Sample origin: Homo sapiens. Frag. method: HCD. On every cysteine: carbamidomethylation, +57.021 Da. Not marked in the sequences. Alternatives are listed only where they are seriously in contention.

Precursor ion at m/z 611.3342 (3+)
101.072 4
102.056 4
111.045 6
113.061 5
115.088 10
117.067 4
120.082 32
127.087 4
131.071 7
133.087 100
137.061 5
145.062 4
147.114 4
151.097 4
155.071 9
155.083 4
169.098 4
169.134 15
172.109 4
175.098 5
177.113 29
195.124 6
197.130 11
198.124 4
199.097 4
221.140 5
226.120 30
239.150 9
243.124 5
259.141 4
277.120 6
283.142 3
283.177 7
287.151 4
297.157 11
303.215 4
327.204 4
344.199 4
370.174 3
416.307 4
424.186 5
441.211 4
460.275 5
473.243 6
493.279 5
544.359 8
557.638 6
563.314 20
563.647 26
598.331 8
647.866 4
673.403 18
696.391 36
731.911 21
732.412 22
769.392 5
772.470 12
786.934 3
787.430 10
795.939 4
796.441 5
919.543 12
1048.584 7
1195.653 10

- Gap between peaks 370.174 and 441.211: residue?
  Difference 71.037, in line with alanine (A) (residue mass 71.037).

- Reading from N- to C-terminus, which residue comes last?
  It is lysine (K).

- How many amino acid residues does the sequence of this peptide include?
  Residues: 16.

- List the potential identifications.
  SGPQAPVFEFVEQLRK (0.99)

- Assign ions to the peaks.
  y1 at 147.114, y2 at 303.215, y4 at 544.359, y5 at 673.403, y6 at 772.470, y7 at 919.543, y7++ at 460.275, y8 at 1048.584, y9 at 1195.653, y9++ at 598.331, y10++ at 647.866, y11++ at 696.391, y12++ at 731.911, y13++ at 795.939, y14+++ at 563.314, b2 at 145.062, b4 at 370.174, b5 at 441.211, y13-H2O++ at 786.934, y13-NH3++ at 787.430, b5-NH3 at 424.186, a2 at 117.067, int GPQ at 283.142, int PQA at 297.157, int PVF at 344.199, int PVFE at 473.243, int PQAPV at 493.279, imm. Q at 101.072, imm. E at 102.056, imm. F at 120.082, y14+++ isotope at 563.647, y12++ isotope at 732.412, y13++ isotope at 796.441